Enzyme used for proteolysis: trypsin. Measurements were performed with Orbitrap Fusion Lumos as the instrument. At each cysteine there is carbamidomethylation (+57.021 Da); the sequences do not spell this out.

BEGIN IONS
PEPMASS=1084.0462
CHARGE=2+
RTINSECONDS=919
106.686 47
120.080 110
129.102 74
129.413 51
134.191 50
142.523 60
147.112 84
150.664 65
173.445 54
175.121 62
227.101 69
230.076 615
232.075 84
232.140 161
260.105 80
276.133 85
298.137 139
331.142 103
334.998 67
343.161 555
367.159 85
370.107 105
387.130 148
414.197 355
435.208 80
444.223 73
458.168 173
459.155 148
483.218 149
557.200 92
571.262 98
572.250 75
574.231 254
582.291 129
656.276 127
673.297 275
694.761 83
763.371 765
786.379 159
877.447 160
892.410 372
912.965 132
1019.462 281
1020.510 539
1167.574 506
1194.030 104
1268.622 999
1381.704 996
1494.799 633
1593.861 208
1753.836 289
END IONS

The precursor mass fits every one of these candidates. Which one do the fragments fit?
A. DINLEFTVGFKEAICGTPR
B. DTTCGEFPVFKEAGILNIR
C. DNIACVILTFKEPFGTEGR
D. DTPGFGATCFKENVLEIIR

C, which is DNIACVILTFKEPFGTEGR.

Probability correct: 0.99
Labelled peaks: y11 = 1268.622, y12 = 1381.704, y7 = 763.371, y13 = 1494.799, b2 = 230.076, b3 = 343.161, y9 = 1020.510, y10 = 1167.574, y8 = 892.410, b4 = 414.197, b6 = 673.297, b5 = 574.231, y14 = 1593.861, y2 = 232.140, y15²⁺ = 877.447, b7 = 786.379, y16²⁺ = 912.965, imm(F) = 120.080, internal ACV = 331.142, b5-NH3 = 557.200, internal AC = 232.075, internal CV = 260.105, y4-H2O = 444.223, internal EP = 227.101, y1 = 175.121